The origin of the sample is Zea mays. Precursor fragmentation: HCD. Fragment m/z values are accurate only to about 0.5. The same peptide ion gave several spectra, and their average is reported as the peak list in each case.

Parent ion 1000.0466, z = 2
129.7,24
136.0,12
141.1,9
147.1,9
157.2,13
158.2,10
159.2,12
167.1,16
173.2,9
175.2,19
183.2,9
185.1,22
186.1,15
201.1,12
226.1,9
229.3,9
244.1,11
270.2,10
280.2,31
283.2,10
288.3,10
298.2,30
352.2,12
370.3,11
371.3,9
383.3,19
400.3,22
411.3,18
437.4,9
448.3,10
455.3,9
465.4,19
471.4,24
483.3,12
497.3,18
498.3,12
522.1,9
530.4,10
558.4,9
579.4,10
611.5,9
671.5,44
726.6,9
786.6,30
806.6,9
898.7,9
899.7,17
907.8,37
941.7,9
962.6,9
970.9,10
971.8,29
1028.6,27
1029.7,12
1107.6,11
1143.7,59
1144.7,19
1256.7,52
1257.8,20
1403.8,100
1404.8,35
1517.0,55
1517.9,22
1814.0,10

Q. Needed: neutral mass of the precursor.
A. 1998.079 Da, i.e. (m/z − 1.00728) × 2.

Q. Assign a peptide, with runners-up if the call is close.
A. NAPSIIFIDEIDSIAPKR, probability 0.99

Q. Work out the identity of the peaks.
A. y(1) (175.2), y(3) (400.3), y(4) (471.4), y(6) (671.5), y(7) (786.6), y(8) (899.7), y(9) (1028.6), y(10) (1143.7), y(11) (1256.7), y(12) (1403.8), y(13) (1517.0), y(16) (1814.0), y(16) 2+ (907.8), b(3) (283.2), b(4) (370.3), b(5) (483.3), b(9) (971.8), y(1)-H2O (157.2), y(3)-NH3 (383.3), y(14)-H2O 2+ (806.6), y(16)-H2O 2+ (898.7), b(4)-H2O (352.2), b(5)-H2O (465.4), b(6)-NH3 (579.4), b(7)-NH3 (726.6), y(9) M+1 (1029.7), y(10) M+1 (1144.7), y(11) M+1 (1257.8), y(12) M+1 (1404.8), y(13) M+1 (1517.9)

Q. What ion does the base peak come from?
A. mz=1403.8; ion=y(12); description=the last 12 residues (FIDEIDSIAPKR), charge 1+

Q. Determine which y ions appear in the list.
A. y1, y3, y4, y6, y7, y8, y9, y10, y11, y12, y13 and y16.